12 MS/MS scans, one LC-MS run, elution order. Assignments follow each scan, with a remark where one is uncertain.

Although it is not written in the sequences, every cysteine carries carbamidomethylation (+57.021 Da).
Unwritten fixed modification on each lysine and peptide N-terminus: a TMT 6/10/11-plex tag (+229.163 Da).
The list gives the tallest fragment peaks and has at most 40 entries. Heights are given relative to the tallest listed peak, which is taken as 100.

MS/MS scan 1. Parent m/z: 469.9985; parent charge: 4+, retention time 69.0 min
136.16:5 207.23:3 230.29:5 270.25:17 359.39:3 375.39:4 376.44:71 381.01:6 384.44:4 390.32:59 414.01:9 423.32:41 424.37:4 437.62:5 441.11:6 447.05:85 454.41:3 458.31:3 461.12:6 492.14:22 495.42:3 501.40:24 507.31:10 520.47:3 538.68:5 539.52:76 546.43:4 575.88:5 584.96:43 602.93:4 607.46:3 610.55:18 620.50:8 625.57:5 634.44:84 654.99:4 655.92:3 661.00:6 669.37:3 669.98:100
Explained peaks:
* 376.44 = y1
* 539.52 = y2
* 270.25 = y2^2+
* 610.55 = y3
* 546.43 = y7^2+
* 602.93 = y8^2+
* 501.40 = b7^2+
* 584.96 = b8^2+
* 634.44 = b9^2+
* 669.98 = b10^2+
* 136.16 = imm Y
Best candidate: EVSQLQSEVAYK with a calcium ion in place of two protons (+37.947 Da) (unlocalised) [fairly confident]

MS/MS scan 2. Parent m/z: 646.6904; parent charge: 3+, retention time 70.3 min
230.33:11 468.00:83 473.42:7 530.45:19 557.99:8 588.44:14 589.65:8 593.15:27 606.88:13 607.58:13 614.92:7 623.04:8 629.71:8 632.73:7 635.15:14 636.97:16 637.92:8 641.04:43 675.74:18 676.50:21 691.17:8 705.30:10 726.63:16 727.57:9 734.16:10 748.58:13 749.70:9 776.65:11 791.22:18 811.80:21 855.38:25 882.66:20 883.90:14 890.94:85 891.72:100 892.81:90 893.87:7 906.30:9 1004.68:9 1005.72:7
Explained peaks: no assignments
Best candidate: unidentified

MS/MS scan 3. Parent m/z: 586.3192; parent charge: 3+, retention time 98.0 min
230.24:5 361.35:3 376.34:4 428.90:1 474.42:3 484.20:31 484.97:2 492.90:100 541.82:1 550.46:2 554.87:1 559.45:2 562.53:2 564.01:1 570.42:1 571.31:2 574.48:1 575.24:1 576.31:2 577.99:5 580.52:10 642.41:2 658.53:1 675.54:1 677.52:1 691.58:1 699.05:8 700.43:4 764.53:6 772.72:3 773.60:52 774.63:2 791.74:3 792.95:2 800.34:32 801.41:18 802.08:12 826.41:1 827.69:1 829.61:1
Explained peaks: no assignments
Best candidate: no peptide assigned

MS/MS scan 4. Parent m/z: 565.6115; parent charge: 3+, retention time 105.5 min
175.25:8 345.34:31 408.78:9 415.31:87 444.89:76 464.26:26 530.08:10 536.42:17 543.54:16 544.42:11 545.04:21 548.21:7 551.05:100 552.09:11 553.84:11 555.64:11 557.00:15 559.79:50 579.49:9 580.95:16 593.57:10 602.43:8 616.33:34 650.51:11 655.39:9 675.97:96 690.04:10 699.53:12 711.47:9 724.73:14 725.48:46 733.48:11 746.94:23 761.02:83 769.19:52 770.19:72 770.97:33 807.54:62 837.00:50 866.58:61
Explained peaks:
* 175.25 = y1
* 415.31 = y7^2+
* 602.43 = y11^2+
* 675.97 = y12^2+
* 345.34 = b1
* 579.49 = b3
* 650.51 = b4
* 866.58 = b6
* 616.33 = b9^2+
* 690.04 = b10^2+
* 725.48 = b11^2+
* 761.02 = b12^2+
* 593.57 = y11-18^2+
* 733.48 = b5-18
* 464.26 = y4 or a2
* 559.79 = p-18^3+
Best candidate: DFSATDLTEFAAR, carrying a sodium ion in place of a proton (+21.982 Da) at an undetermined site [fairly confident]

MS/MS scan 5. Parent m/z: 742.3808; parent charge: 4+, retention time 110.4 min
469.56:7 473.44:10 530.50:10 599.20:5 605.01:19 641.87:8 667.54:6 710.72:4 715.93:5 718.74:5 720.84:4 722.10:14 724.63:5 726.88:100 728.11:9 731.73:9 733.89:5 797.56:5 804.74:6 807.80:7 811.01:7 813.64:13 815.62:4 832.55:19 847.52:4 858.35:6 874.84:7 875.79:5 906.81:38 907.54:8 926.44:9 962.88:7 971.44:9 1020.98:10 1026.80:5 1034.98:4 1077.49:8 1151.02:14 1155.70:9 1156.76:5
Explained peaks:
* 473.44 = y2
* 530.50 = y3
* 667.54 = y4
* 807.80 = y12^2+
* 858.35 = y13^2+
* 906.81 = y14^2+
* 605.01 = y14^3+
* 1155.70 = b8
* 1020.98 = b16^2+
* 1077.49 = b17^2+
* 1151.02 = b18^2+
* 971.44 = y15^2+ or b15^2+
* 1156.76 = b8 isotope
Best candidate: YQLYTGAEPTTSEFTVLM[Oxidation]HGPK + a sodium ion in place of a proton (+21.982 Da) (site open) [tentative]

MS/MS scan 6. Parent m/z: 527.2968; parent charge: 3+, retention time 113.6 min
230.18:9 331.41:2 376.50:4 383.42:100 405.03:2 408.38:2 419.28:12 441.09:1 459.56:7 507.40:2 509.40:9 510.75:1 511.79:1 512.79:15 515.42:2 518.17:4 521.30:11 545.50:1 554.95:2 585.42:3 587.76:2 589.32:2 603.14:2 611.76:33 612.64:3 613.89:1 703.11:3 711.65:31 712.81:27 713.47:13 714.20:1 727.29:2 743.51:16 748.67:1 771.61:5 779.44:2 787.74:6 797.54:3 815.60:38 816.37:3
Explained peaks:
* 376.50 = y1
* 743.51 = y4
* 611.76 = y8^2+
* 585.42 = b3
* 419.28 = b5^2+
* 521.30 = b7^2+ or y2-18
Best candidate: ELLTEFGYK with a sodium ion in place of a proton (+21.982 Da) (unlocalised) [tentative]

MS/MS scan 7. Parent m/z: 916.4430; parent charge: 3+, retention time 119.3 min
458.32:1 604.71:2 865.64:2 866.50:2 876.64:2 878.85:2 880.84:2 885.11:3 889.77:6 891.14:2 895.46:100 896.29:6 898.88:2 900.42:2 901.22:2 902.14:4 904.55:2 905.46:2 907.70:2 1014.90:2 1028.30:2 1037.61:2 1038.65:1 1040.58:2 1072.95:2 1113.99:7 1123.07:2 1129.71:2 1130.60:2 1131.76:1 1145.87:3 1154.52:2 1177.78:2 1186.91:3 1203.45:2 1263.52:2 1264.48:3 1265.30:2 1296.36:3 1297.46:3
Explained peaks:
* 1145.87 = y17^2+
Best candidate: LDYVSMM[Oxidation]CNEQAYSIAVEK, carrying a sodium ion in place of a proton (+21.982 Da) at an undetermined site [doubtful]; alternatively LDYVSM[Oxidation]MCNEQAYSIAVEK plus a sodium ion in place of a proton (+21.982 Da), site not determined [doubtful]

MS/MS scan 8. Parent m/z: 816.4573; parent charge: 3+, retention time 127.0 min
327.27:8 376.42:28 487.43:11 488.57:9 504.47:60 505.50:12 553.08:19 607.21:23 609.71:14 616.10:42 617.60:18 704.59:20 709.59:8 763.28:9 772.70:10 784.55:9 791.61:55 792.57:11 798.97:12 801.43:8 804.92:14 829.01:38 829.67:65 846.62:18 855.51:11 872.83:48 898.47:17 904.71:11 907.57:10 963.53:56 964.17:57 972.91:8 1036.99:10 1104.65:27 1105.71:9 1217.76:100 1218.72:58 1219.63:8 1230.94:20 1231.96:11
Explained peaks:
* 376.42 = y1
* 504.47 = y2
* 617.60 = y3
* 704.59 = y4
* 791.61 = y5
* 904.71 = y6
* 1230.94 = y9
* 616.10 = y9^2+
* 801.43 = y12^2+
* 846.62 = b5
* 1104.65 = b7
* 553.08 = b7^2+
* 1217.76 = b8
* 609.71 = b8^2+
* 772.70 = b11^2+
* 829.01 = b12^2+
* 872.83 = b13^2+
* 972.91 = b15^2+
* 1036.99 = b16^2+
* 487.43 = y2-17
* 607.21 = y9-18^2+
* 963.53 = b15-18^2+
* 505.50 = y2 isotope
* 792.57 = y5 isotope
* 1105.71 = b7 isotope
* 1218.72 = b8 isotope
* 1231.96 = y9 isotope
Best candidate: FNNQIEELPTQISSLQK [confident]
Formula: C103[13C]8H181N25[15N]2O34
Calculated monoisotopic mass: 2446.3473 Da
Matched intensity: 76%

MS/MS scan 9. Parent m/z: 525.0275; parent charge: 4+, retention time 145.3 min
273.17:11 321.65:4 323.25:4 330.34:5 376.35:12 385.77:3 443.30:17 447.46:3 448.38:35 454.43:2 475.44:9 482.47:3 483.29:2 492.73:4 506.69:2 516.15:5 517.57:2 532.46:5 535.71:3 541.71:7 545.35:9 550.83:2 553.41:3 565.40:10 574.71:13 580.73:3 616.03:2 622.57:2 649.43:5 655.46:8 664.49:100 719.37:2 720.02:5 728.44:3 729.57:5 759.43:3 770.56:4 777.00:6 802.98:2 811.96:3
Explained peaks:
* 376.35 = y1
* 475.44 = y2
* 622.57 = y3
* 664.49 = y9^2+
* 728.44 = y10^2+
* 777.00 = y11^2+
* 448.38 = b2
* 545.35 = b3
* 273.17 = b3^2+
* 770.56 = b5
* 553.41 = b8^2+
* 811.96 = b12^2+
Best candidate: FAPPQPAEPWSFVK with a calcium ion in place of two protons (+37.947 Da) (unlocalised) [fairly confident]

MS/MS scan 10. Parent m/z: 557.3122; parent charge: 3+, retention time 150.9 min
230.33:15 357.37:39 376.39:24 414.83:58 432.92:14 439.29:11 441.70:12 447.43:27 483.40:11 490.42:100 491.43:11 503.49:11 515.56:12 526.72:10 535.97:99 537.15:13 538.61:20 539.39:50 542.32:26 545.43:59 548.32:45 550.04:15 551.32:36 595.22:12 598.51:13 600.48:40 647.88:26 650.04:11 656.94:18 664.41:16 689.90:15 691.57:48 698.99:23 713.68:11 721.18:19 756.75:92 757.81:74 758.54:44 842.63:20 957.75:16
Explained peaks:
* 376.39 = y1
* 447.43 = y2
* 691.57 = y4
* 414.83 = y5^2+
* 957.75 = y6
* 535.97 = y7^2+
* 664.41 = y9^2+
* 713.68 = b4
* 357.37 = b4^2+
* 842.63 = b5
* 490.42 = b6^2+
* 647.88 = b9^2+
* 600.48 = b3 or y8^2+
* 551.32 = p-18^3+
Best candidate: IQELEDMLAK with a sodium ion in place of a proton (+21.982 Da) (unlocalised) [fairly confident]

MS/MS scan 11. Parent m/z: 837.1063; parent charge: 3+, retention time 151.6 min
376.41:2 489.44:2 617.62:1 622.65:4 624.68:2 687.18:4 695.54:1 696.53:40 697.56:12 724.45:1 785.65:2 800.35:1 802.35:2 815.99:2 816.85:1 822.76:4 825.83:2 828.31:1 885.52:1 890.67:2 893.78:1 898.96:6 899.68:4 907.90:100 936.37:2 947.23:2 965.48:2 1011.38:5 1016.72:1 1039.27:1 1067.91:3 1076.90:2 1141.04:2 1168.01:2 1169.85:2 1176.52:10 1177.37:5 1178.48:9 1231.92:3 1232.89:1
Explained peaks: no assignments
Best candidate: none found

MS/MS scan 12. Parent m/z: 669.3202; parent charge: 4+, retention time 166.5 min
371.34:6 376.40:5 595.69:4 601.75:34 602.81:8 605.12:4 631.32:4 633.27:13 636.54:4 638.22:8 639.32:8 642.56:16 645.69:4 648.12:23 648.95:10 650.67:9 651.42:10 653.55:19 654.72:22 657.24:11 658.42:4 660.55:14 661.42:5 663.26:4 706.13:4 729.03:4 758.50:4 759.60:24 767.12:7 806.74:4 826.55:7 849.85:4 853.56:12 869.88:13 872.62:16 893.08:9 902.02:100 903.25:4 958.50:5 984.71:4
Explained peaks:
* 653.55 = y5
* 853.56 = y15^2+
* 902.02 = y16^2+
* 958.50 = y17^2+
* 660.55 = b4
* 759.60 = b5
* 872.62 = b6
* 636.54 = y5-17
* 893.08 = y16-18^2+
* 642.56 = b4-18
* 661.42 = b4 isotope
Best candidate: ETVTVLPGASFFSSDESFAM[Oxidation]IR with a calcium ion in place of two protons (+37.947 Da); the site is not settled [doubtful]; alternatively ETVTVLP[Oxidation]GASFFSSDESFAMIR with a calcium ion in place of two protons (+37.947 Da) (unlocalised) [doubtful]

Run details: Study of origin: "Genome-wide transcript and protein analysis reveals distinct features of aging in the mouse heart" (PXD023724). organism=Mus musculus. Experimental condition: strain: Diversity Outbred; material: heart; mixed in run: 10 mice of ages 6, 12 and 18 months, both sexes. Proteolytic enzyme: trypsin. Tandem mass spectra were obtained on Orbitrap Fusion by means of CID fragmentation. Fragment masses are of low resolution, good to about 0.5 m/z.